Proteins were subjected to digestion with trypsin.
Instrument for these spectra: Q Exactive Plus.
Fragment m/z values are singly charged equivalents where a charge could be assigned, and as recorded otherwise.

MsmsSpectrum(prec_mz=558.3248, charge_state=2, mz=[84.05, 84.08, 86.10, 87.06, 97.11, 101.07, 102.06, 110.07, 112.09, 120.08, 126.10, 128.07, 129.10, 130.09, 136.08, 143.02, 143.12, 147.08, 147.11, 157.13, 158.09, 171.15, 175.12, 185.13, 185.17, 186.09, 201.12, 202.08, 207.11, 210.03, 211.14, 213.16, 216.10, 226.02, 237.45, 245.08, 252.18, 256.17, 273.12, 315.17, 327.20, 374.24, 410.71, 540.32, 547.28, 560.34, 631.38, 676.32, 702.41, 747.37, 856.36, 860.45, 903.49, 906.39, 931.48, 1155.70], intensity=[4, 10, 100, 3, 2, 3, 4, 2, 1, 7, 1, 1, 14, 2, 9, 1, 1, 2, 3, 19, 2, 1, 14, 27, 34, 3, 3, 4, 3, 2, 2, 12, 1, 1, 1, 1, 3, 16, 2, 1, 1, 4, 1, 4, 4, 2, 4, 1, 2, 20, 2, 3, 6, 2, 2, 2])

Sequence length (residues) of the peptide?
Length: 11 residues.

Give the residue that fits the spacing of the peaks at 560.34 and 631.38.
The two peaks differ by 71.04; this matches alanine (A), residue mass 71.04.

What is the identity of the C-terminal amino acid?
K, lysine.

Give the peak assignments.
147.11 y1 +K
374.24 y3 +NL
560.34 y5 +SV
631.38 y6 +A
702.41 y7 +A
903.49 y9 +SN
213.16 b2 +LV
129.10 y1-18
130.09 y1-17
185.17 a2
158.09 int NA-28
186.09 int NA
202.08 int SN
273.12 int SNA
327.20 int VNL
84.08 Imm-K-17
86.10 Imm-L/I
87.06 Imm-N

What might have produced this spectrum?
LVSNAASVNLK - high, 99%

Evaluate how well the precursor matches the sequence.
Against the calculated m/z of 558.3246, the error is +0.4 ppm.

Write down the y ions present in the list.
y1, y3, y5, y6, y7 and y9.

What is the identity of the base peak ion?
You are looking at Imm-L/I at m/z 86.10, which corresponds to the immonium ion of leucine or isoleucine.

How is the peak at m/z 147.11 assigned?
Ion y1 is the peak at m/z 147.11: the last residue (K), charge 1+.